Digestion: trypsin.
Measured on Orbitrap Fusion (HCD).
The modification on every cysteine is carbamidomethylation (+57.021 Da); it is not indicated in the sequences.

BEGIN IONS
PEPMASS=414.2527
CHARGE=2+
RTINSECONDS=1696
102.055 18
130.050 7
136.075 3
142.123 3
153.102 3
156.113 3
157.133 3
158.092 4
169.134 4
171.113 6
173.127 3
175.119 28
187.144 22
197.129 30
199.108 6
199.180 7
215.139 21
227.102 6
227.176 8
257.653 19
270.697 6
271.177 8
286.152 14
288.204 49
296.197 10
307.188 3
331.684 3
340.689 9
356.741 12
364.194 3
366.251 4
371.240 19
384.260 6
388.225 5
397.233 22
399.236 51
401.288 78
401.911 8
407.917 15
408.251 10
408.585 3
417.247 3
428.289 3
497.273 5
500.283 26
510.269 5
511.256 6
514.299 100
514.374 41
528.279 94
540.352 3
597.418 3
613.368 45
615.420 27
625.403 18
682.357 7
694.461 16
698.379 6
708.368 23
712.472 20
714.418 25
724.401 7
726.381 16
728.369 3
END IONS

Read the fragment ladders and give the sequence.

For precursor m/z 414.2527 and charge 2+: neutral mass 826.491 Da.

y ladder, read from the C-terminal end, beginning with water plus a proton (19.018):
y1 175.119: +156.101 = R
y2 288.204: +113.085 = L/I
y3 417.247: +129.043 = E
y4 514.299: +97.052 = P
y5 613.368: +99.069 = V
y6 714.418: +101.050 = T
Delta (MH+ - last y): 113.08 = L/I

The matched peptide reads LTVPELR and has a calculated mass of 826.491 Da. The ladders do not distinguish L from I.

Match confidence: high, 99%
Peak labels: immonium E at 102.06 | y1-NH3 at 158.09 | y1 at 175.12 | a2 at 187.14 | b2-H2O at 197.13 | internal-PE-CO at 199.11 | b2 at 215.14 | internal-PE at 227.10 | y4²⁺ at 257.65 | y2-NH3 at 271.18 | y2 at 288.20 | b3-H2O at 296.20 | y5²⁺ at 307.19 | y3-H2O at 399.24 | y3 at 417.25 | y4-NH3 at 497.27 | y4 at 514.30 | y5 at 613.37 | y6 at 714.42